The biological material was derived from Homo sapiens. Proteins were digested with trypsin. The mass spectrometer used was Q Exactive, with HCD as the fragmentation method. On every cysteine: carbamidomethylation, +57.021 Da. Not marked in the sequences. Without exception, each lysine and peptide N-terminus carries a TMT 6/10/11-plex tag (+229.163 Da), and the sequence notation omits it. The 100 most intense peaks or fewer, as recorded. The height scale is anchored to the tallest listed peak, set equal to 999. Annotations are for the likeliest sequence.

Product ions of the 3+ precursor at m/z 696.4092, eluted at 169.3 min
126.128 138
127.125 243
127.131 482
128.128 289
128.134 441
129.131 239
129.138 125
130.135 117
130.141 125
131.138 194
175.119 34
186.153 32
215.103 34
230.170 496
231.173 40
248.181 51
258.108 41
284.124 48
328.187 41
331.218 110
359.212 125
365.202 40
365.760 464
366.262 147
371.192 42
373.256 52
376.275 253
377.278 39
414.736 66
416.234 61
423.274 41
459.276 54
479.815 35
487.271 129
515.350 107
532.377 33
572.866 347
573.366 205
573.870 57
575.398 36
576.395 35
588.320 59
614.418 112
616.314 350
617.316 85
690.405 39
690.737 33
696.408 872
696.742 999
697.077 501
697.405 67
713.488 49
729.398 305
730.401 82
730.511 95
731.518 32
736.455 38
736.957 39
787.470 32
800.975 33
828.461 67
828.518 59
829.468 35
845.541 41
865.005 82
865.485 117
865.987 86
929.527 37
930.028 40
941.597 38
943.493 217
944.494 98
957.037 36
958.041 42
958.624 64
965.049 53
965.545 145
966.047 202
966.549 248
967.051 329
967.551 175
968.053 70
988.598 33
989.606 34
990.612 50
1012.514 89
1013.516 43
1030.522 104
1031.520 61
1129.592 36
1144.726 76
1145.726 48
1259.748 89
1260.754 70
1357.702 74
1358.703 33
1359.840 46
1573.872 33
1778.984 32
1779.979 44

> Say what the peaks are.
126.13 (reporter ion), 127.13 (reporter ion), 127.13 (reporter ion), 128.13 (reporter ion), 128.13 (reporter ion), 129.13 (reporter ion), 129.14 (reporter ion), 130.14 (reporter ion), 130.14 (reporter ion), 131.14 (reporter ion), 215.10 (int(VD)), 230.17 (whole tag), 231.17 (whole tag M+1), 258.11 (int(GAE)), 328.19 (int(LVD)), 331.22 (a1), 359.21 (b1), 365.76 (y4(2+)), 366.26 (y4(2+) M+1), 371.19 (int(GAEL)), 376.28 (y1), 377.28 (y1 M+1), 416.23 (b2), 423.27 (y5(2+)), 459.28 (a3), 479.82 (y6(2+)), 487.27 (b3), 515.35 (y2-NH3), 532.38 (y2), 572.87 (y8(2+)), 573.37 (y8(2+) M+1), 573.87 (y8(2+) M+2), 588.32 (a4), 614.42 (y3-NH3), 616.31 (b4), 617.32 (b4 M+1), 690.41 (parent-H2O(3+)), 690.74 (parent-H2O(3+) M+1), 696.41 (parent(3+)), 696.74 (parent(3+) M+1), 697.08 (parent(3+) M+2), 697.41 (parent(3+) M+3), 713.49 (y4-NH3), 729.40 (b5), 730.40 (b5 M+1), 730.51 (y4), 731.52 (y4 M+1), 736.46 (y11(2+)), 736.96 (y11(2+) M+1), 800.98 (y12(2+)), 828.46 (b6), 828.52 (y5-NH3), 829.47 (b6 M+1), 845.54 (y5), 865.01 (y14(2+)), 941.60 (y6-NH3), 943.49 (b7), 944.49 (b7 M+1), 958.62 (y6), 1012.51 (b8-H2O), 1013.52 (b8-H2O M+1), 1030.52 (b8), 1031.52 (b8 M+1), 1129.59 (b9), 1144.73 (y8), 1145.73 (y8 M+1), 1259.75 (y9), 1260.75 (y9 M+1), 1357.70 (b11), 1358.70 (b11 M+1)

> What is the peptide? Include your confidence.
EGAELVDSVLDVVRK
Certainty: secure, 99%

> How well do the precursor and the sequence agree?
A theoretical m/z of 696.4086 puts the error at +0.9 ppm.

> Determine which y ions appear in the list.
y1, y2, y4, y5, y6, y8, y9, y11, y12 and y14.

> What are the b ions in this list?
b1, b2, b3, b4, b5, b6, b7, b8, b9 and b11.

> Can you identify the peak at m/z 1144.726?
That's y8 at m/z 1144.726, in other words the last 8 residues (SVLDVVRK), charge 1+.